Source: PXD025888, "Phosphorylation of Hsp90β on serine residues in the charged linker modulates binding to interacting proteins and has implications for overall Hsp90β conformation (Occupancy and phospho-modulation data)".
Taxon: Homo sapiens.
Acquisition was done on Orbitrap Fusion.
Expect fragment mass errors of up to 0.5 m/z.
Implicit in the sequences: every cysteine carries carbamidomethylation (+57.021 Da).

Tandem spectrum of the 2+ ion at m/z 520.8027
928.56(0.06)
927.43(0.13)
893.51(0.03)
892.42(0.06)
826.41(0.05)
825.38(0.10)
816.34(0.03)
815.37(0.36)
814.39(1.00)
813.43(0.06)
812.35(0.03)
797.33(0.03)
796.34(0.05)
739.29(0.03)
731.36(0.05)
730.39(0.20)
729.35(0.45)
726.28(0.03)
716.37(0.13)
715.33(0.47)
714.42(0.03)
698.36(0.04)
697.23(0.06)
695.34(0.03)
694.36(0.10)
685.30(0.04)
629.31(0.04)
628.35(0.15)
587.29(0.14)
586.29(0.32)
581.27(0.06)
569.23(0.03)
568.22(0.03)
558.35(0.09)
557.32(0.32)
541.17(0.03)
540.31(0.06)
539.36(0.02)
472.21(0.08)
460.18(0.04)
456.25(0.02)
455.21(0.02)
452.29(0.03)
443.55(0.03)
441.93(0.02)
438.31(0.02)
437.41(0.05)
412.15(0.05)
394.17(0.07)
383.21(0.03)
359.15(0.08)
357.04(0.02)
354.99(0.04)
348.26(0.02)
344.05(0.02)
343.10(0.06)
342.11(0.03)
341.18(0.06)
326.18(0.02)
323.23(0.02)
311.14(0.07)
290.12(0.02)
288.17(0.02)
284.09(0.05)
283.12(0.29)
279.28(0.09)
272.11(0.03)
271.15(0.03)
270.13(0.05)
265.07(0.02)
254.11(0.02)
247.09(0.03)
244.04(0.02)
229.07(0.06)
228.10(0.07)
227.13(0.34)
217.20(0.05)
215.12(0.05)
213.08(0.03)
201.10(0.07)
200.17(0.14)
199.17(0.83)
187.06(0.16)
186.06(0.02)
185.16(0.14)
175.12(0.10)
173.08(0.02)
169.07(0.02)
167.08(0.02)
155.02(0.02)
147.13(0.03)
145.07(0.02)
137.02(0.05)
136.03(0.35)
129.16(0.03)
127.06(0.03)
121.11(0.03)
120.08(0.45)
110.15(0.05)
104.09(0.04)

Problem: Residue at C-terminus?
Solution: R = arginine.

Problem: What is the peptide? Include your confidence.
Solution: LIVENLSSR[Label:13C(6)15N(4)] [99%]

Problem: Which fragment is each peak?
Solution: {"y7": 814.39, "a2": 199.17, "y6": 715.33, "y7 iso1": 815.37, "b2": 227.13, "y5": 586.29, "y1": 185.16, "y5 iso1": 587.29, "y6 iso1": 716.37, "y8": 927.43, "y3": 359.15, "y4": 472.21, "y8 iso1": 928.56, "y3-H2O": 341.18, "y7-H2O": 796.34, "y2": 272.11, "y2-H2O": 254.11, "b3": 326.18, "y1-H2O": 167.08}

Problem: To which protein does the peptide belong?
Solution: Serine/arginine-rich splicing factor 4 (SRSF4, Q08170), residues 106 to 114; the same sequence is also encoded elsewhere (other genes: 2).